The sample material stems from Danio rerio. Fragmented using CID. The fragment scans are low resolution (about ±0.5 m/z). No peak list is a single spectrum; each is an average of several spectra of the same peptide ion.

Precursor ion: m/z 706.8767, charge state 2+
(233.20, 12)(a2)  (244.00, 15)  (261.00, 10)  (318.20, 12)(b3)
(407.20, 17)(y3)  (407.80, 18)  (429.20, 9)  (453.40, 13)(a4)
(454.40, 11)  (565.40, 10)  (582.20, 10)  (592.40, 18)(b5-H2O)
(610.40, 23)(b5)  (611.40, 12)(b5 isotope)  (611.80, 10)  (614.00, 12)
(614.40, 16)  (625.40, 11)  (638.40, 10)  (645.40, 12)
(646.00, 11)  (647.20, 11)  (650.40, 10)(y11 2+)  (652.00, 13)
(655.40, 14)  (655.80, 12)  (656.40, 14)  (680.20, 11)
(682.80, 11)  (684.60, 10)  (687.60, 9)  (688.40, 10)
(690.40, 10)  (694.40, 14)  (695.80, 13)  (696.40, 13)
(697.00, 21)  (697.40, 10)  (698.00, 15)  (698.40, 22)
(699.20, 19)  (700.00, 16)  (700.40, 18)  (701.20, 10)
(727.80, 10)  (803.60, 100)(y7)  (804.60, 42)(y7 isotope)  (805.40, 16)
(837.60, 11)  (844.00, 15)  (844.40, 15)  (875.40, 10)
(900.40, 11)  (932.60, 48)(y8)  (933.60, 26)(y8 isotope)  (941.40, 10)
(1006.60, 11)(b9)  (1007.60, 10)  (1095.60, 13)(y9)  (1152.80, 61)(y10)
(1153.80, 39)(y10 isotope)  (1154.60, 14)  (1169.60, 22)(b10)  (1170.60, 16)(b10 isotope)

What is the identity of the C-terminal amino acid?
Lysine, i.e. K.

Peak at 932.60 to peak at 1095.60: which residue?
That is a gap of 163.00, so it matches tyrosine (Y) (residue mass 163.06).

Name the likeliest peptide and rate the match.
LFGYEPSVLYPK (99%)